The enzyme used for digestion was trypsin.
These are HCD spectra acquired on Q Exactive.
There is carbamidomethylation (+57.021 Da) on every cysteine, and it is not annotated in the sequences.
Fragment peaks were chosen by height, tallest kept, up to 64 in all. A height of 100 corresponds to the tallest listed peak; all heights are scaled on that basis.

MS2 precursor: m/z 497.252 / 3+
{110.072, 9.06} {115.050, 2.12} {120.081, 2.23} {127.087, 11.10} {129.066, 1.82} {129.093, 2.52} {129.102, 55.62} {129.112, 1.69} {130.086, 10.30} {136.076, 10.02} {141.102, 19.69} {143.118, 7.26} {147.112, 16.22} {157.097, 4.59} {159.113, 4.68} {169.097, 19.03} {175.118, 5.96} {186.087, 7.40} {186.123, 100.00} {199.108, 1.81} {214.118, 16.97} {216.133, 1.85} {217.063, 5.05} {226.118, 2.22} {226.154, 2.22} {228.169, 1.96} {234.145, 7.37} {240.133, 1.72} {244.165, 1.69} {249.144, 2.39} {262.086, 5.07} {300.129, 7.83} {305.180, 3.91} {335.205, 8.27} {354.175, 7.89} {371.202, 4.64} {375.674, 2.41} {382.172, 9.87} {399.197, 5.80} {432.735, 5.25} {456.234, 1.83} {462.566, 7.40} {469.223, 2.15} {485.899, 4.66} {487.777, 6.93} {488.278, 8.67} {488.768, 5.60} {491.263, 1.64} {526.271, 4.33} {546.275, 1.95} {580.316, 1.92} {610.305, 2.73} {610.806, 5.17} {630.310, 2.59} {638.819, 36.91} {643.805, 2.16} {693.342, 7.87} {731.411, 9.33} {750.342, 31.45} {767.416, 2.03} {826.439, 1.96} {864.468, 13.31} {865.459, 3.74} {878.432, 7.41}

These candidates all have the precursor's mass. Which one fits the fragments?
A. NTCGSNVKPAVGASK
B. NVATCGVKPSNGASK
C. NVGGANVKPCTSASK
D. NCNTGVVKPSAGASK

C fits best. Match counts for b and y ions: 3 for A, 5 for B, 11 for C and 3 for D.

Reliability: high, 99%
Fragment assignments: 147.112 = y1, 234.145 = y2, 305.180 = y3, 750.342 = y7, 375.674 = y7^2, 878.432 = y8, 546.275 = y10^2, 610.305 = y12^2, 638.819 = y13^2, 214.118 = b2, 399.197 = b5, 129.102 = y1-18, 130.086 = y1-17, 216.133 = y2-18, 630.310 = y13-17^2, 382.172 = b5-17, 186.123 = a2, 371.202 = a5, 115.050 = int GG, 129.066 = int GA, 157.097 = int VG, 186.087 = int AN, 226.154 = int KP, 228.169 = int VK, 262.086 = int CT, 300.129 = int GGAN